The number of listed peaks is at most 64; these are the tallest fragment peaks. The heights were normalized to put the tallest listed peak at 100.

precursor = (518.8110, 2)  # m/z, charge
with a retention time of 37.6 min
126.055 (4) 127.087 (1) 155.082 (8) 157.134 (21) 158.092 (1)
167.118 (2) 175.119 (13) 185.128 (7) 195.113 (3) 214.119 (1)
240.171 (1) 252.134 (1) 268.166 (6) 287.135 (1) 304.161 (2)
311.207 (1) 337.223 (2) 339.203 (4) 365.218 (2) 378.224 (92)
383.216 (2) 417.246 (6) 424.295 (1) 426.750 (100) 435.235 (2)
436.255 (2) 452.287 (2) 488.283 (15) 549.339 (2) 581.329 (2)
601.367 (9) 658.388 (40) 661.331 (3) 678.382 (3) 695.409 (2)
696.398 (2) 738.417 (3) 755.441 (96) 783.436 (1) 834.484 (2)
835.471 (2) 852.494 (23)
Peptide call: ALPPGLALER (0.99)
PTMs: none; Molecular formula: C47H81N13O13; Precursor error: -0.2 ppm; Matched intensity: 95%; Backbone bonds with an ion: 8 of 9; Residues the ladder does not order: A1-L2
Peak labels:
126.055 (4)(n/a) 127.087 (1)(internal PG-CO) 155.082 (8)(internal PG) 157.134 (21)(a2) 158.092 (1)(y1-NH3)
167.118 (2)(b2-H2O) 175.119 (13)(y1) 185.128 (7)(b2) 195.113 (3)(internal PP) 214.119 (1)(n/a)
240.171 (1)(n/a) 252.134 (1)(internal PPG) 268.166 (6)(internal PGL) 287.135 (1)(y2-NH3) 304.161 (2)(y2)
311.207 (1)(n/a) 337.223 (2)(n/a) 339.203 (4)(internal PGLA) 365.218 (2)(internal LPPG) 378.224 (92)(y7++)
383.216 (2)(n/a) 417.246 (6)(y3) 424.295 (1)(n/a) 426.750 (100)(y8++) 435.235 (2)(n/a)
436.255 (2)(b5) 452.287 (2)(internal PGLAL) 488.283 (15)(y4) 549.339 (2)(b6) 581.329 (2)(internal PGLALE)
601.367 (9)(y5) 658.388 (40)(y6) 661.331 (3)(n/a) 678.382 (3)(n/a) 695.409 (2)(n/a)
696.398 (2)(n/a) 738.417 (3)(y7-NH3) 755.441 (96)(y7) 783.436 (1)(n/a) 834.484 (2)(y8-H2O)
835.471 (2)(y8-NH3) 852.494 (23)(y8)

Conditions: Recorded for this sample: run type: standard. Acquired with HCD fragmentation. Material: synthetic peptides.